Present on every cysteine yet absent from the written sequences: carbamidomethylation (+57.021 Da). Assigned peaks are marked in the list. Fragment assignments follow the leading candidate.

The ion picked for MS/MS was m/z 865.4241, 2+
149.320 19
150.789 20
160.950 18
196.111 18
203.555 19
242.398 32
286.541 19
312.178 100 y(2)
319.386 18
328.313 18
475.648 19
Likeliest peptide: LTEYDRHFLAGDHR [0.60]; alternatively another sequence or form [0.40]
Precursor neutral mass: 1728.834 Da

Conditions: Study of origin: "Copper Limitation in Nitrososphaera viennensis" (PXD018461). Biological source: Nitrososphaera viennensis EN76. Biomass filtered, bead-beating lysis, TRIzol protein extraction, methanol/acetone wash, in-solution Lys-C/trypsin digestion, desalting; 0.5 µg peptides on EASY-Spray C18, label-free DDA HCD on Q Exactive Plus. The sample: strain: EN76; material: cells; treatment: copper limitation (TETA chelator); time: 13 days; extract: TRIzol protein extract. The digestion used trypsin. Measured on Q Exactive Plus. Fragment m/z values are singly charged equivalents where a charge could be assigned, and as recorded otherwise.